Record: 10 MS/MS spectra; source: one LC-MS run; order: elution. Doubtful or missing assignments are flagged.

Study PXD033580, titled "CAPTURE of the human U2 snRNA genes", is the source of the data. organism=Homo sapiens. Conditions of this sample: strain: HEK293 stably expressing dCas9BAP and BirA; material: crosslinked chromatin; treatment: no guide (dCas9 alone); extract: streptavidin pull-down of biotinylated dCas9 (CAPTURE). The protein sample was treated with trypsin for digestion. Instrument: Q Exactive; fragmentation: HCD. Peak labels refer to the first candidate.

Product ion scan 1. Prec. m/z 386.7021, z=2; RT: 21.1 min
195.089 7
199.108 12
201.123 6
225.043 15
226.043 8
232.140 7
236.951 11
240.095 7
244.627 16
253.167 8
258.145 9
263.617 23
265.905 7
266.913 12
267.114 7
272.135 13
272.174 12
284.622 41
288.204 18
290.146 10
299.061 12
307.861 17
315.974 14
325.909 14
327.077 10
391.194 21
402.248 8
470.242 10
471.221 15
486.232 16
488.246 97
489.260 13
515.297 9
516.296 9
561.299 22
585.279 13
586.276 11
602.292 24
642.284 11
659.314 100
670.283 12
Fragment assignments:
- 199.11: int PT
- 244.63: y4^2
- 272.14: y2-H2O
- 290.15: y2
- 391.19: y3
- 470.24: y4-H2O
- 471.22: y4-NH3
- 488.25: y4
- 602.29: y5
- 642.28: y6-NH3
- 659.31: y6
Assignment: LGNPTDR
Estimated confidence: 0.99
Other possibilities: none close

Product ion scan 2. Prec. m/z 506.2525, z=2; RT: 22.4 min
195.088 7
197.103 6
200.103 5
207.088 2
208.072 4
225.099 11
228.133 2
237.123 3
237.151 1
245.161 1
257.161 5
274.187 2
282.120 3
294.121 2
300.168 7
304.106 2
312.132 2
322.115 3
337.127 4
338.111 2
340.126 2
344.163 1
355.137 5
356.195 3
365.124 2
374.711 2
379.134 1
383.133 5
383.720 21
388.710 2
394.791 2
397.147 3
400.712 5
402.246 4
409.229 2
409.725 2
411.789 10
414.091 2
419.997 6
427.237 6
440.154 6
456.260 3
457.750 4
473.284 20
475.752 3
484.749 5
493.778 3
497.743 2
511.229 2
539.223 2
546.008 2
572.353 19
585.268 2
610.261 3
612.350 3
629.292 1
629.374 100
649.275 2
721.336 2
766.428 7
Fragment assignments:
- 402.25: y3
- 456.26: y4-NH3
- 473.28: y4
- 497.74: precursor-NH3^2
- 539.22: b4
- 610.26: b5
Assignment: DYLM(+15.99)AVQR
Estimated confidence: 0.85
Other possibilities: none close

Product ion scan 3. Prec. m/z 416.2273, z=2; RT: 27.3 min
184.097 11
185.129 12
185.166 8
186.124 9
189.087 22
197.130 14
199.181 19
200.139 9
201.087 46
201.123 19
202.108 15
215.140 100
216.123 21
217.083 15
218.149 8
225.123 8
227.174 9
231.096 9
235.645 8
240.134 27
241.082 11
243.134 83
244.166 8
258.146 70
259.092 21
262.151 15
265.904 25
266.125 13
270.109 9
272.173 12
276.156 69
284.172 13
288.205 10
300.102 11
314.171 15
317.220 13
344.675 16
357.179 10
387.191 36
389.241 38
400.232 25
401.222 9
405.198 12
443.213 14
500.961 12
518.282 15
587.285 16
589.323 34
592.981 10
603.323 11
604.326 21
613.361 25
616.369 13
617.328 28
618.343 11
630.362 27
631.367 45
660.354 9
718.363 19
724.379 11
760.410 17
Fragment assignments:
- 215.14: a2
- 225.12: b2-H2O
- 243.13: b2
- 258.15: y2-H2O
- 276.16: y2
- 314.17: b3
- 387.19: y3-H2O
- 405.20: y3
- 443.21: int EALE
- 518.28: y4
- 589.32: y5
- 718.36: y6
Assignment: LEALEEK
Estimated confidence: 0.60
Other possibilities: AEEILEK (0.15); LEAELEK (0.05)
The fragments do not clearly separate these candidates.

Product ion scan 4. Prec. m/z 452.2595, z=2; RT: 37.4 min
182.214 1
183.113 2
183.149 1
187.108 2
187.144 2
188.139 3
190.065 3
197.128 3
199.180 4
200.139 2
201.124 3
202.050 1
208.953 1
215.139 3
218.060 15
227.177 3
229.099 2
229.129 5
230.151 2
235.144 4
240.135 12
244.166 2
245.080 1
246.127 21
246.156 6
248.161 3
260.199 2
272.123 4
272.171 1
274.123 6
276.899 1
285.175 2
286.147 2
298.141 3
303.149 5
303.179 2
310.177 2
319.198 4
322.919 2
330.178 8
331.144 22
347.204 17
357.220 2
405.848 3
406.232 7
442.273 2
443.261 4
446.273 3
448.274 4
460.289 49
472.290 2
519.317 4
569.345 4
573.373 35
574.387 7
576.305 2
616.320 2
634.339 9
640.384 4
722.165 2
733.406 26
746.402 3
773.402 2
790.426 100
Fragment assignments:
- 187.14: int IT-CO
- 190.07: int GC(+57.02)-CO
- 197.13: int IT-H2O
- 199.18: int II-CO
- 215.14: int IT
- 218.06: int GC(+57.02)
- 227.18: int II
- 229.13: y2-NH3
- 246.13: int C(+57.02)I-CO
- 246.16: y2
- 274.12: int C(+57.02)I
- 303.15: a3
- 330.18: y3-NH3
- 331.14: b3
- 347.20: y3
- 460.29: y4
- 573.37: y5
- 733.41: y6
- 773.40: y7-NH3
- 790.43: y7
Assignment: IGC(+57.02)IITAR
Estimated confidence: 0.99
Other possibilities: none close

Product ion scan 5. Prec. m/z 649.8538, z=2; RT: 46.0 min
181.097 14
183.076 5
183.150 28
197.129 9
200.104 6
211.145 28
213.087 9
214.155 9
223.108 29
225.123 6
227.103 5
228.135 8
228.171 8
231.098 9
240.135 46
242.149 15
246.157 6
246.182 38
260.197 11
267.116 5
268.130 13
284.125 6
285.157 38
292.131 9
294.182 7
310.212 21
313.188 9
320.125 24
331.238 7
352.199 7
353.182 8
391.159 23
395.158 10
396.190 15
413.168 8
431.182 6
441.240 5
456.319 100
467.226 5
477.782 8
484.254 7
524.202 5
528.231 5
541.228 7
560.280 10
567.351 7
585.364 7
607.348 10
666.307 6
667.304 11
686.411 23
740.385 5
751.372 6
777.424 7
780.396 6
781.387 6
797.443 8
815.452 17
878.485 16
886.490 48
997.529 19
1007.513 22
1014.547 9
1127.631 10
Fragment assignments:
- 228.14: b2
- 260.20: y2
- 268.13: b3-NH3
- 285.16: b3
- 310.21: int PVL
- 456.32: y4
- 1014.55: y9
Assignment: NIGNGNLC(+57.02)PVLK
Estimated confidence: 0.85
Other possibilities: none close

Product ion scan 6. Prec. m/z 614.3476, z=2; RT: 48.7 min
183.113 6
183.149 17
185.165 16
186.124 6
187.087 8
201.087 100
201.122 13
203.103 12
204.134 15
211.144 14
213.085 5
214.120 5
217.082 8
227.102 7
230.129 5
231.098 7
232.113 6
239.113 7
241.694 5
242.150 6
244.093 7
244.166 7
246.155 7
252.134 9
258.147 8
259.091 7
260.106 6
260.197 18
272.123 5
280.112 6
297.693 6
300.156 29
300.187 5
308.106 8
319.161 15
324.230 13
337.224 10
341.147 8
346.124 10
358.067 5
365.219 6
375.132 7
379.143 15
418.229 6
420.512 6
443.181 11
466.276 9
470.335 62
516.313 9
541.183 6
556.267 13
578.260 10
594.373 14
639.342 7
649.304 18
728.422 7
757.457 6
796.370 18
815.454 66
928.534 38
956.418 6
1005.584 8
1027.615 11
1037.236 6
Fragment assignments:
- 183.11: int LS-H2O
- 183.15: int PI-CO
- 201.09: b2
- 201.12: int LS
- 211.14: int PI
- 217.08: int SE
- 227.10: int EP
- 231.10: int EE-CO
- 259.09: int EE
- 260.20: y2
- 300.16: b3
- 324.23: int PIL
- 346.12: int SEE
- 443.18: int SEEP
- 470.34: y4
- 728.42: y6
- 815.45: y7
- 928.53: y8
- 1027.62: y9
Assignment: AEVLSEEPILK
Estimated confidence: 0.99
Other possibilities: none close

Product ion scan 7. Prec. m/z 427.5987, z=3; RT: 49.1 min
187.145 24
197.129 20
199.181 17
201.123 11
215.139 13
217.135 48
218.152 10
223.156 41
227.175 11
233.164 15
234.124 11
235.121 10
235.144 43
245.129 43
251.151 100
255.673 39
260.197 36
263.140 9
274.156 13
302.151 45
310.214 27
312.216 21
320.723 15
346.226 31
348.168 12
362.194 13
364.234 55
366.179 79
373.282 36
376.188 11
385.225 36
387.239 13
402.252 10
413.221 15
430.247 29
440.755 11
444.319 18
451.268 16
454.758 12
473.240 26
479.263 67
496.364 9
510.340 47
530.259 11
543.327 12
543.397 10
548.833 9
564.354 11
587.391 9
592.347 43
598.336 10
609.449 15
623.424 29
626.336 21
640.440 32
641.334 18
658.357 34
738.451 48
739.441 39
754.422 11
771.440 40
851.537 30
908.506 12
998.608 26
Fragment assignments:
- 187.15: y3^2
- 255.67: y4^2
- 260.20: y2
- 373.28: y3
- 454.76: b7^2
- 510.34: y4
- 754.42: b6-NH3
- 908.51: b7
Assignment: LKKLC(+57.02)QHIIK
Estimated confidence: 0.55
Other possibilities: none close

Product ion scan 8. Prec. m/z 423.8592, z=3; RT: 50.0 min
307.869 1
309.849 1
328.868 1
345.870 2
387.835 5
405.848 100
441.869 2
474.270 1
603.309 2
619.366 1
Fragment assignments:
- 474.27: y4
- 603.31: y5
Assignment: M(+15.99)DRM(+15.99)TEDALR
Estimated confidence: 0.60
Other possibilities: none close

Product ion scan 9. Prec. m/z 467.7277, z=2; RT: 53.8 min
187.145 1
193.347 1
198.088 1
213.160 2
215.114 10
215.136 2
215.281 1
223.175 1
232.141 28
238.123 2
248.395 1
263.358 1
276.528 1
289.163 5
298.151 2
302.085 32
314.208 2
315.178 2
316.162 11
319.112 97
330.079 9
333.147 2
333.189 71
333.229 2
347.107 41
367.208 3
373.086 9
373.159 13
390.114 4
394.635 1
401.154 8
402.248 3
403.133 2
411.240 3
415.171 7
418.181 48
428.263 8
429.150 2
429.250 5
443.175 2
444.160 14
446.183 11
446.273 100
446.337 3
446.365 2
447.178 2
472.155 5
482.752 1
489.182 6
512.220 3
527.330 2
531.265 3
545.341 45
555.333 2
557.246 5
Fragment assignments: -
Assignment: unidentified

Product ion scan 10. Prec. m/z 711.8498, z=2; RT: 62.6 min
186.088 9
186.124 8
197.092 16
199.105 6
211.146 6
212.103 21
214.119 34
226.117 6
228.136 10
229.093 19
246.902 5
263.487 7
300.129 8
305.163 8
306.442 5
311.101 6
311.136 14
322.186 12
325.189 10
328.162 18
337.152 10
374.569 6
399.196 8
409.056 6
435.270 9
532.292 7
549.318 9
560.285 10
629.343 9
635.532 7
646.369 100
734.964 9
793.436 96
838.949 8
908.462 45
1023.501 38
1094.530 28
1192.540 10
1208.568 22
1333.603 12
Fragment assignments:
- 197.09: b2-H2O
- 228.14: int VQ
- 305.16: y2-NH3
- 322.19: y2
- 325.19: int PVQ
- 532.29: y4-NH3
- 549.32: y4
- 629.34: y5-NH3
- 646.37: y5
- 793.44: y6
- 1094.53: y9-NH3
- 1208.57: y10
Assignment: (+42.01)-TAPSC(+57.02)AFPVQFR
Estimated confidence: 0.90
Other possibilities: VNNADDFPNLFR with an M+1 precursor (0.05)
The fragments do not clearly separate these candidates.